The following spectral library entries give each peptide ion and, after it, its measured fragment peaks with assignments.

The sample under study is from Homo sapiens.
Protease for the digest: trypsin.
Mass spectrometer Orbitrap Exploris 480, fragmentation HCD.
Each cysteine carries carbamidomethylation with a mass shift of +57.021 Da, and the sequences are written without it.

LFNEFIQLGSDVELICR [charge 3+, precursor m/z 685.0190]
```
(120.081,100) (immonium F)
(129.103,14)
(136.076,30)
(159.093,14)
(172.116,13)
(175.120,26) (y(1))
(217.137,58)
(226.696,67)
(229.119,11) (VE internal)
(233.165,19) (a(2))
(242.149,15) (IQ internal)
(244.095,12) (NE internal)
(245.134,18)
(261.160,11) (b(2))
(302.153,24)
(335.149,14) (y(2))
(391.162,25) (FNE internal)
(448.236,32) (y(3))
(458.309,11)
(557.375,14)
(561.318,34) (y(4))
(634.290,13) (b(5)-17)
(651.309,15) (b(5))
(690.361,64) (y(5))
(757.497,30)
(789.430,16) (y(6))
(790.449,14)
(892.460,10) (b(7))
(904.553,30)
(905.577,14)
(991.503,23) (y(8))
(1030.506,10) (y(9)-18)
(1048.501,40) (y(9))
(1049.520,20)
(1067.617,14)
(1124.656,45)
(1161.602,18) (y(10))
(1176.554,10)
(1570.833,13)
(1601.359,11)
```
Reliability: confident, 99%

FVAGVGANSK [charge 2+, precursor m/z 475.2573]
```
(120.081,96) (immonium F)
(120.091,6)
(129.103,13) (y(1)-18)
(130.087,8) (y(1)-17)
(136.076,11)
(147.114,6) (y(1))
(207.114,5)
(216.135,5) (y(2)-18)
(219.150,100) (a(2))
(219.176,7)
(226.698,16)
(228.135,5) (VAG internal)
(234.146,23) (y(2))
(242.151,7)
(247.145,24) (b(2))
(256.089,3)
(257.162,5)
(285.158,4) (AGVG internal)
(331.164,7) (y(3)-17)
(348.190,16) (y(3))
(358.187,9)
(419.224,5) (y(4))
(459.227,5) (y(5)-17)
(503.650,4)
(575.312,11) (y(6))
(618.307,5)
(625.341,6)
(632.334,19) (y(7))
(633.350,10)
(686.356,6) (y(8)-17)
(703.374,66) (y(8))
(715.361,5)
(802.456,5) (y(9))
(821.455,6)
(824.690,4)
```
Reliability: confident, 99%

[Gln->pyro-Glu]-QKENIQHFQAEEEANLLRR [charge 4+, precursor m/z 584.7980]
```
(120.081,49) (immonium F)
(129.103,56)
(157.135,33)
(175.120,29) (y(1))
(185.129,65)
(222.125,16) (b(2)-18)
(226.686,37)
(226.717,18)
(240.135,43) (b(2))
(249.098,18)
(351.167,20) (b(3)-18)
(371.739,19) (y(6)(2+))
(436.260,17) (y(7)(2+))
(472.326,19)
(493.269,28)
(538.282,20) (y(13)(3+))
(538.617,30) (y(13)(3+) isotope)
(565.300,26) (y(9)(2+))
(574.964,25)
(575.292,40)
(581.048,16)
(600.820,52) (y(10)(2+))
(646.350,22)
(656.344,31) (y(11)-17(2+))
(657.405,32)
(658.340,29)
(664.858,40) (y(11)(2+))
(699.685,21) (y(17)(3+))
(707.357,29)
(738.386,82) (y(12)(2+))
(772.431,66)
(805.412,33)
(806.914,43) (y(13)(2+))
(835.415,28)
(870.939,18) (y(14)(2+))
(871.454,27)
(873.487,100)
(986.560,64)
(1057.611,39)
(2261.219,17)
```
Reliability: confident, 99%